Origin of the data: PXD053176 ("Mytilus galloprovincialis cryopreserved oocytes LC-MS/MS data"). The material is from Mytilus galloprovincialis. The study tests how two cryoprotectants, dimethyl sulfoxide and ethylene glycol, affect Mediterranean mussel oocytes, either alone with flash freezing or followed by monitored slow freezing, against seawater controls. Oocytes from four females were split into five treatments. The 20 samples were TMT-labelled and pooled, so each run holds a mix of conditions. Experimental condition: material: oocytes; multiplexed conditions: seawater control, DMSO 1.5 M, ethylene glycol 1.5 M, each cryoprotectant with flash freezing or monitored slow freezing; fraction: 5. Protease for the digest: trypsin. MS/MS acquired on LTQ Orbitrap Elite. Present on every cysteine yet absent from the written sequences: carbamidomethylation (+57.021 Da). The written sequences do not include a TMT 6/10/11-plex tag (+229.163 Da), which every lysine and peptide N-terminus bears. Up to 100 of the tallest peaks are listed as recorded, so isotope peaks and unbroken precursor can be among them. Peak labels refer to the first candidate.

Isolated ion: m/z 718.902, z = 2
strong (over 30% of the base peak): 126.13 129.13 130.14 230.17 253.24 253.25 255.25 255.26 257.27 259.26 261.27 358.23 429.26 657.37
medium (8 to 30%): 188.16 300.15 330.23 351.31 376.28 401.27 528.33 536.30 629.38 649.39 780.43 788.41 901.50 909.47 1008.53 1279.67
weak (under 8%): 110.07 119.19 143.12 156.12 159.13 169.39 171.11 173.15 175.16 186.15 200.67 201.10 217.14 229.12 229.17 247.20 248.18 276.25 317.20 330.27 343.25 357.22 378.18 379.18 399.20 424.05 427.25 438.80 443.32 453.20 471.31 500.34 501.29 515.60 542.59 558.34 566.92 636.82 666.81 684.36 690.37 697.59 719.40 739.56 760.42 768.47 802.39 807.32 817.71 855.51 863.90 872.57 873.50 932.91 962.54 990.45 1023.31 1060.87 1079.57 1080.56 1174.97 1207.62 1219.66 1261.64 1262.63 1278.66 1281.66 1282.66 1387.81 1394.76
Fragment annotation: 376.28 = y1, 536.30 = y2, 649.39 = y3, 780.43 = y4, 909.47 = y5, 1079.57 = y7, 358.23 = b1, 429.26 = b2, 528.33 = b3, 657.37 = b4, 788.41 = b5, 901.50 = b6, 330.23 = a1, 401.27 = a2, 500.34 = a3, 629.38 = a4, 760.42 = a5, 873.50 = a6, 300.15 = internal-AVE, 230.17 = cleaved tag, 126.13 = tag reporter, 129.13 = tag reporter, 130.14 = tag reporter
Best match: QAVEMICK - 99%
PTMs: only the fixed ones | Formula: C56[13C]8H111N13[15N]2O17S2 | Matched intensity: 43% | Bonds covered: 7 of 7 | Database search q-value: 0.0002 | Species: Mytilus galloprovincialis | Observed mass: 1435.789 Da | Order not shown by the fragments: none